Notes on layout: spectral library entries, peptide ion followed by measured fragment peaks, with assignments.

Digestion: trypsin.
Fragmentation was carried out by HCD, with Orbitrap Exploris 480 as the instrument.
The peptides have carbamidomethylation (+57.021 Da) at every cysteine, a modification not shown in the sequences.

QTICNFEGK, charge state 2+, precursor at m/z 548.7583
- 110.071|34
- 112.087|9
- 115.086|6
- 116.070|5
- 120.081|48 "F immonium"
- 129.102|55 "y1-H2O"
- 130.086|16 "y1-NH3"
- 133.043|6 "C(cam) immonium"
- 136.075|17
- 143.118|4
- 147.113|22 "y1"
- 156.113|6
- 157.108|6
- 157.133|4
- 158.092|17
- 159.091|7
- 171.149|11
- 175.119|100
- 184.108|4
- 185.092|6
- 185.128|5
- 186.124|6 "y2-H2O"
- 187.144|5
- 200.139|6
- 204.134|14 "y2"
- 212.103|6 "b2-H2O"
- 215.139|4
- 219.149|9
- 228.135|7
- 234.124|5
- 245.092|5
- 256.166|5
- 262.119|68
- 271.177|54
- 288.203|12
- 294.182|5
- 330.181|9
- 357.189|4
- 368.192|6
- 375.202|13
- 385.219|21
- 387.023|7
- 419.051|16
- 442.242|6
- 457.067|5
- 480.246|5 "y4"
- 507.292|5
- 515.260|23
- 517.089|14
- 531.306|12
- 532.288|58
- 539.298|19
- 539.752|6 "prec-H2O(2+)"
- 593.287|4
- 594.286|7 "y5"
- 698.359|5
- 705.322|4
- 754.317|14 "y6"
- 834.374|8
- 867.399|5 "y7"
- 892.509|5
- 898.370|5
- 920.502|4
- 938.513|8
Match probability: 0.99

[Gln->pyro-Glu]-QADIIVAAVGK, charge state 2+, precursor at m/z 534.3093
- 110.071|7
- 120.081|40
- 129.102|12 "y1-H2O"
- 130.086|2 "y1-NH3"
- 136.076|89
- 143.118|3
- 147.113|4 "y1"
- 157.133|11
- 171.113|3
- 173.129|4
- 175.119|11
- 185.128|9
- 185.165|3
- 186.124|3 "y2-H2O"
- 199.181|5
- 201.123|13
- 204.134|16 "y2"
- 213.160|3
- 227.176|2
- 229.118|2
- 230.114|12
- 233.165|14
- 242.150|9
- 249.160|69
- 261.160|9
- 272.174|2
- 277.155|27
- 284.197|5
- 287.151|8
- 298.103|8 "b3"
- 303.203|12 "y3"
- 341.219|6
- 351.622|2
- 355.234|9
- 365.182|3
- 369.187|3
- 374.240|11 "y4"
- 379.203|3
- 383.192|31 "a4"
- 386.213|3
- 411.187|19 "b4"
- 417.258|4
- 424.222|5
- 433.154|5
- 445.277|18 "y5"
- 454.302|3
- 455.166|7
- 456.294|3
- 516.256|10
- 524.272|6 "b5"
- 544.345|36 "y6"
- 564.329|10
- 621.342|2
- 623.340|4 "b6"
- 629.339|11
- 646.366|35
- 657.428|30 "y7"
- 679.393|4
- 681.335|4
- 768.369|14
- 776.408|31
- 793.434|100
- 881.454|7
- 906.519|13
Match probability: 0.99